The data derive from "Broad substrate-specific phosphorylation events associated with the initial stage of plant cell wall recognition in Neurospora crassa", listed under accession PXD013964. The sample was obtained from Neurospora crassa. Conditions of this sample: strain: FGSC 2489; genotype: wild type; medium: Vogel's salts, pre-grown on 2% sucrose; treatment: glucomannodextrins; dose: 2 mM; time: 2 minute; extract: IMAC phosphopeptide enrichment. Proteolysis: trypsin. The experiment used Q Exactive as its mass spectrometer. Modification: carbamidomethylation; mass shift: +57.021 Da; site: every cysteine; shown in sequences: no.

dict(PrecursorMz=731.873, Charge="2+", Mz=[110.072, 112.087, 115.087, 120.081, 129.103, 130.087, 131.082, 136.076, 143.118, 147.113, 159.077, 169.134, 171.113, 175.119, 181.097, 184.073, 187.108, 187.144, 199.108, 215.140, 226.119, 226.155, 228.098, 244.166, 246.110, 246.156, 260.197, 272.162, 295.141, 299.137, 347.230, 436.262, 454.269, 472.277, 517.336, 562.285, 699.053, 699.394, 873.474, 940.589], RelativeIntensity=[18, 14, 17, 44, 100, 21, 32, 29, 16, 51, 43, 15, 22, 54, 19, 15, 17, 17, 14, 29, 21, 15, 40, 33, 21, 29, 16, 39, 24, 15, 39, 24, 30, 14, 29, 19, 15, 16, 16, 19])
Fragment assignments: 147.113: y1; 873.474: y8; 159.077: b2; 246.110: b3; 129.103: y1-H2O; 130.087: y1-NH3; 228.098: b3-H2O; 299.137: b4-H2O; 131.082: a2
Assignment: SASASSVEEALNAVK
Posterior probability: 90%
Runners-up: nothing close
Chemical formula: C60H103N17O25 | Monoisotopic mass: 1461.7311 Da | Matched intensity: 32% | Cleavages seen: 4 of 14 | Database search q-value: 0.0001 | Protein: Multifunctional protein pyr-3 (pyr-3, Q7S8A6) | Species: Neurospora crassa